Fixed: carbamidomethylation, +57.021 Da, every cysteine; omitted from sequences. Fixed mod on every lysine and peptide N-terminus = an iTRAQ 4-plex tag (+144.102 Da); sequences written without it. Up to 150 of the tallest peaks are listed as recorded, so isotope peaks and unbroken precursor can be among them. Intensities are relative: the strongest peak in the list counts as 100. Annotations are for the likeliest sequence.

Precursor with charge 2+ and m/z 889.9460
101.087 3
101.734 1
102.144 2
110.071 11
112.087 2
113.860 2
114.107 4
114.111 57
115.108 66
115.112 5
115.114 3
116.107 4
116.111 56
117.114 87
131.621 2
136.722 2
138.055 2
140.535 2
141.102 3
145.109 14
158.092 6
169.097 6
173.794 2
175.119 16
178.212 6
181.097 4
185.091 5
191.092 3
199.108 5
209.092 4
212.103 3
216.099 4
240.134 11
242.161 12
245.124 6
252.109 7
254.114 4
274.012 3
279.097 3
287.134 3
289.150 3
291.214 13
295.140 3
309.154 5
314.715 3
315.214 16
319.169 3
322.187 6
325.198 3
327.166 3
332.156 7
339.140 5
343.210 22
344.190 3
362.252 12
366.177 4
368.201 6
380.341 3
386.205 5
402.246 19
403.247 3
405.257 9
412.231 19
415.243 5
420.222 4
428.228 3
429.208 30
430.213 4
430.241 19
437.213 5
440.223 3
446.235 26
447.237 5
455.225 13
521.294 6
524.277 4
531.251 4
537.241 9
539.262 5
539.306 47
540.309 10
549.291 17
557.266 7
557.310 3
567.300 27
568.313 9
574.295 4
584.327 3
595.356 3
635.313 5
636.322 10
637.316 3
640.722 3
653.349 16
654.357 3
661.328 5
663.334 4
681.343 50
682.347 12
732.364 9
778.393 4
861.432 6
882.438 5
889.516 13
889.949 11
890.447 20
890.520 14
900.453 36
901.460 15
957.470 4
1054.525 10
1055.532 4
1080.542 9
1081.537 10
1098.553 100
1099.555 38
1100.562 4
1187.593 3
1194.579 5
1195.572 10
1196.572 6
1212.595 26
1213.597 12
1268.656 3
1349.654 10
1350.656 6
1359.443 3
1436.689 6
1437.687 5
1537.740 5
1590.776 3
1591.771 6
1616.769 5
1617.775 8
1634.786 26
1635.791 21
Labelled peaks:
| m/z | ion |
|---|---|
| 175.12 | y1 |
| 446.24 | y4 |
| 574.30 | y5 |
| 661.33 | y6 |
| 732.36 | y7 |
| 900.45 | y9 |
| 1098.55 | y11 |
| 1212.60 | y12 |
| 1349.65 | y13 |
| 1436.69 | y14 |
| 1537.74 | y15 |
| 242.16 | b1 |
| 343.21 | b2 |
| 430.24 | b3 |
| 567.30 | b4 |
| 681.34 | b5 |
| 778.39 | b6 |
| 158.09 | y1-NH3 |
| 245.12 | y2-NH3 |
| 332.16 | y3-NH3 |
| 428.23 | y4-H2O |
| 429.21 | y4-NH3 |
| 557.27 | y5-NH3 |
| 882.44 | y9-H2O |
| 1080.54 | y11-H2O |
| 1194.58 | y12-H2O |
| 1195.57 | y12-NH3 |
| 325.20 | b2-H2O |
| 412.23 | b3-H2O |
| 549.29 | b4-H2O |
| 663.33 | b5-H2O |
| 861.43 | b7-H2O |
| 1187.59 | b11-H2O |
| 315.21 | a2 |
| 402.25 | a3 |
| 539.31 | a4 |
| 653.35 | a5 |
| 889.95 | precursor²⁺ |
| 141.10 | internal PA-CO |
| 169.10 | internal PA |
| 181.10 | internal PT-H2O |
| 185.09 | internal PS |
| 199.11 | internal PT |
| 212.10 | internal NP |
| 216.10 | internal SQ |
| 240.13 | internal PAA |
| 252.11 | internal HN |
| 287.13 | internal ASQ |
| 327.17 | internal PAAS |
| 339.14 | internal SHN |
| 455.23 | internal PAASQ |
| 110.07 | Imm-H |
| 112.09 | Imm-R-NH3 |
| 145.11 | whole tag |
| 114.11 | reporter |
| 114.11 | reporter |
| 115.11 | reporter |
| 115.11 | reporter |
| 115.11 | reporter |
| 116.11 | reporter |
| 116.11 | reporter |
| 117.11 | reporter |
| 403.25 | a3 iso1 |
| 430.21 | y4-NH3 iso1 |
| 447.24 | y4 iso1 |
| 540.31 | a4 iso1 |
| 654.36 | a5 iso1 |
| 682.35 | b5 iso1 |
| 890.45 | precursor²⁺ iso1 |
| 901.46 | y9 iso1 |
| 1081.54 | y11-H2O iso1 |
| 1099.56 | y11 iso1 |
| 1100.56 | y11 iso2 |
| 1196.57 | y12-NH3 iso1 |
| 1213.60 | y12 iso1 |
| 1350.66 | y13 iso1 |
| 1437.69 | y14 iso1 |
Top hit: PTSHNPTPAASQPSSR
Estimated confidence: almost certain, 99%
Modified residues: only the fixed ones
Elemental formula: C71[13C]3H119N24[15N]O26
Calculated monoisotopic mass: 1777.8829 Da
Error: -3.1 ppm
Explained intensity: 78%
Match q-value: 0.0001
Protein match: Alpha-N-acetylgalactosaminide alpha-2,6-sialyltransferase 2 (St6galnac2, C0J8I2)
Position in protein: 55-70
Observed mass: 1777.877 Da
Stretches of unproven order: P8-A9, P13-S15

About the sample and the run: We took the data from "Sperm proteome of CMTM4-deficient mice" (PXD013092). Taxon: Mus musculus. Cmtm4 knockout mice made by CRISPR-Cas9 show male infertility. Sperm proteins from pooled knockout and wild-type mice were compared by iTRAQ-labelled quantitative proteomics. Conditions of this sample: material: sperm; itraq mix: Cmtm4 knockout and wild type. Digestion of the proteins employed trypsin. Instrument used: Q Exactive.